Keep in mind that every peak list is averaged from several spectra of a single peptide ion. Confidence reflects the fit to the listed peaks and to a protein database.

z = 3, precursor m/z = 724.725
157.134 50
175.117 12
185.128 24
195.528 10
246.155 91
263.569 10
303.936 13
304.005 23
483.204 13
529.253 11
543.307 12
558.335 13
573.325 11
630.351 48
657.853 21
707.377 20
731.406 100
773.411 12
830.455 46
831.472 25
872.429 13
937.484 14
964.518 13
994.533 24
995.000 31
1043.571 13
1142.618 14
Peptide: ALDGELRDKGSSLVTGIVDAR
P(correct): 0.90
Molecular formula: C91H158N28O33; Matched intensity: 65%
Ions assigned:
157.134,a2
175.117,y1
185.128,b2
246.155,y2
573.325,y5
630.351,y6
731.406,y7
830.455,y8
831.472,y8 isotope
994.533,y19(2+)
1142.618,b11

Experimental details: The sample analysed here came from Escherichia coli. Peptide fragmentation: HCD.